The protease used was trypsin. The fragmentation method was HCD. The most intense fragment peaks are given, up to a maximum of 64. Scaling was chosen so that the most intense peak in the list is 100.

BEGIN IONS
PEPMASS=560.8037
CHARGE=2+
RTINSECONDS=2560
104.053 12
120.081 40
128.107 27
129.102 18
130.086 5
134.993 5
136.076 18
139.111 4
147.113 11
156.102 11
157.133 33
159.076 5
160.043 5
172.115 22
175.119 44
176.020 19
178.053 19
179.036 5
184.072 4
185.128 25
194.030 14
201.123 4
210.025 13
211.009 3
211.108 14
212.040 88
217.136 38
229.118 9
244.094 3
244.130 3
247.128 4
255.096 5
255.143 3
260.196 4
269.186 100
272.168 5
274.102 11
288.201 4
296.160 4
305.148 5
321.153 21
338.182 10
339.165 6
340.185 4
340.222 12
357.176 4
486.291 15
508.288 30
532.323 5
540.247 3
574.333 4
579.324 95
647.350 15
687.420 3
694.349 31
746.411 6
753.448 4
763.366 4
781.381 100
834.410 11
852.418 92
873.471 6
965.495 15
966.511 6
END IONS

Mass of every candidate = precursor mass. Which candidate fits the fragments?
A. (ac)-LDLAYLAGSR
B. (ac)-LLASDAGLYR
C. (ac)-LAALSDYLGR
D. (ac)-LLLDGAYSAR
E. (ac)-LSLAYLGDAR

B; (ac)-LLASDAGLYR. A count of matched b and y ions gives 3 for A, 11 for B, 4 for C, 5 for D and 4 for E.

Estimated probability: 0.99
Ion assignments: 128.107 -> a1, 136.076 -> Y immonium, 156.102 -> b1, 157.133 -> internal-LA-CO, 159.076 -> internal-AS, 175.119 -> y1, 185.128 -> internal-LA, 244.094 -> internal-DAG, 269.186 -> b2, 274.102 -> internal-ASD, 321.153 -> y2-NH3, 338.182 -> y2, 339.165 -> y6-NH3^2, 340.222 -> b3, 357.176 -> internal-DAGL, 508.288 -> y4, 579.324 -> y5, 694.349 -> y6, 763.366 -> y7-H2O, 781.381 -> y7, 834.410 -> y8-H2O, 852.418 -> y8, 965.495 -> y9